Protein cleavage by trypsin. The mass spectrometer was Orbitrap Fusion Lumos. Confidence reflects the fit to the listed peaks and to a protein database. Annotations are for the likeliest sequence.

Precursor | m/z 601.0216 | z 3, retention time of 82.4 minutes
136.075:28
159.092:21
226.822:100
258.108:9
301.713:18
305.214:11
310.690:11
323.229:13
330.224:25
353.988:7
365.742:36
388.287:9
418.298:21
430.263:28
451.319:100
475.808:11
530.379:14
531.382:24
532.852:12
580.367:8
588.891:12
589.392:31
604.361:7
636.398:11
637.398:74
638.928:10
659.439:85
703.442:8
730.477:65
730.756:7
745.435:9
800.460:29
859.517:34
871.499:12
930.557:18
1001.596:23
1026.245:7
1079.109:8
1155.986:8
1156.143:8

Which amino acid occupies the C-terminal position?
It is lysine (K).

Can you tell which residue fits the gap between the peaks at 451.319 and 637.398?
It works out to 186.079, which fits tryptophan (W) (residue mass 186.079).

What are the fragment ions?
{"y1": 451.319, "y2": 637.398, "y3": 800.460, "y4": 871.499, "b1": 418.298, "b2": 531.382, "b4": 659.439, "b5": 730.477, "b6": 859.517, "b7": 930.557, "b8": 1001.596, "y2-NH3++": 310.690, "internal GAE": 258.108, "immonium Y": 136.075, "immonium W": 159.092, "tag ion": 305.214}

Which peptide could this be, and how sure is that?
[TMTpro]-ILAGAEAAYWK[TMTpro]
Confidence in the match: 99%
Close rivals: none in contention

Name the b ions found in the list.
b1, b2, b4, b5, b6, b7 and b8.

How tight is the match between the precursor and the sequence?
Compared with the calculated m/z (601.0216), the error amounts to -0.1 ppm.